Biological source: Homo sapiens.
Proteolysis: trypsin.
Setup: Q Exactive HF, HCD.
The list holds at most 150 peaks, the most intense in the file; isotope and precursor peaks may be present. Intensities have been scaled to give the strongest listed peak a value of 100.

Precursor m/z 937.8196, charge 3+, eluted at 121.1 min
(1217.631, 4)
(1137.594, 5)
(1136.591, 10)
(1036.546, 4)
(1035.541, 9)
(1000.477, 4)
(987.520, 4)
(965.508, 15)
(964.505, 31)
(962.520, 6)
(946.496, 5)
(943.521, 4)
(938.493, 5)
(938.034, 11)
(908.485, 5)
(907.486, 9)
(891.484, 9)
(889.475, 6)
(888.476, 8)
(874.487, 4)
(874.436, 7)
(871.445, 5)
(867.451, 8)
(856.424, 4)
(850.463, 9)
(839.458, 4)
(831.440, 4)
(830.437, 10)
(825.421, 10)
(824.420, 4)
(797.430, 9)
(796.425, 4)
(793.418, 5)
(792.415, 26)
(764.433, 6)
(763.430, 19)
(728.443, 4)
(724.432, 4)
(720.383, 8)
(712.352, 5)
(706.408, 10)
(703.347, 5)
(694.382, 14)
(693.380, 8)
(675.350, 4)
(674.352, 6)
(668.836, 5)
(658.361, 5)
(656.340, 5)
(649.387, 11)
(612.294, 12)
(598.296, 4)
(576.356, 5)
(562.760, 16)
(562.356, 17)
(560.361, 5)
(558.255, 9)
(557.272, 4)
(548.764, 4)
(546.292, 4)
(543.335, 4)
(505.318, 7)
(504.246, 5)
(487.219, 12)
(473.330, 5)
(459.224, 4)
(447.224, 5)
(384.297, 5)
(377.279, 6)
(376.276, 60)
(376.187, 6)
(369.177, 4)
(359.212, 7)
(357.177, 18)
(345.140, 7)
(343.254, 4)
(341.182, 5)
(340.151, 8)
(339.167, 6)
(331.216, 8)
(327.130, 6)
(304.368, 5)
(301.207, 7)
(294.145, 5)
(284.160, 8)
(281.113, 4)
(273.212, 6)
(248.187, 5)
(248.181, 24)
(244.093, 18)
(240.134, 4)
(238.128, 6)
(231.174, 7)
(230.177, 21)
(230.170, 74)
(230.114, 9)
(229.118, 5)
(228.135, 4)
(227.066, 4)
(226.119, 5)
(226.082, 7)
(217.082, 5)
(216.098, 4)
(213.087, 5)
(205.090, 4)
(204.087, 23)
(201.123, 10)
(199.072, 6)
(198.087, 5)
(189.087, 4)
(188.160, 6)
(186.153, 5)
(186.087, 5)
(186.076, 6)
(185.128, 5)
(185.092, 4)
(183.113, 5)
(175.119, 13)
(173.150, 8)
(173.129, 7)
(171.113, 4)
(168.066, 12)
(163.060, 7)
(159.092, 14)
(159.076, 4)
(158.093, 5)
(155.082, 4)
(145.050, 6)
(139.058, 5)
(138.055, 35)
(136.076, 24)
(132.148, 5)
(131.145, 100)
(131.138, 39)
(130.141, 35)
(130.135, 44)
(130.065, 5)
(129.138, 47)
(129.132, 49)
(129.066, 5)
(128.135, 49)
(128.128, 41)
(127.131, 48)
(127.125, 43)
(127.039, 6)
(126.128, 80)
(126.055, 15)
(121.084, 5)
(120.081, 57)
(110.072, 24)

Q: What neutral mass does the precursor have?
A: With 1.00728 as the proton mass, (m/z − 1.00728) × 3 = 2810.437 Da.

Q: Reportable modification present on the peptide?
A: Yes. Modification(s): a TMT 6/10/11-plex tag on K26.

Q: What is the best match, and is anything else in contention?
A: QDLFAVDTQVGTVTSLTAGGSGGSWK[+229.1629]
Conf.: confident, 99%

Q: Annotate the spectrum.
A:
131.15 tag reporter
126.13 tag reporter
230.17 whole tag
376.28 y1+
120.08 imm F
128.14 tag reporter
129.13 tag reporter
127.13 tag reporter
129.14 tag reporter
130.14 tag reporter
127.13 tag reporter
128.13 tag reporter
131.14 tag reporter
130.14 tag reporter
964.51 y8+
763.43 y5+
244.09 b2+
357.18 b3+
562.36 y2+
965.51 y8+ M+1
159.09 imm W
487.22 b4-NH3+
649.39 y3+
706.41 y4+
1136.59 y10+
1035.54 y9+
230.11 TAG internal
907.49 y7+
558.26 b5-NH3+
850.46 y6+
888.48 y17-H2O++
340.15 b3-NH3+
345.14 DTQ internal
226.08 b2-H2O+
231.17 whole tag M+1
764.43 y5+ M+1
327.13 DTQ-H2O internal
376.19 DLF internal
674.35 b6+
377.28 y1+ M+1
339.17 b3-H2O+
908.49 y7+ M+1
121.08 imm F M+1
186.09 AGG internal
1137.59 y10+ M+1
504.25 b4+
946.50 y8-H2O+
656.34 b6-H2O+
447.22 DLFA internal
132.15 tag reporter M+1
1036.55 y9+ M+1
227.07 b2-NH3+
1000.48 b9-H2O+
675.35 b6+ M+1
216.10 a2+
557.27 b5-H2O+

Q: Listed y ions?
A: y1, y2, y3, y4, y5, y6, y7, y8, y9 and y10.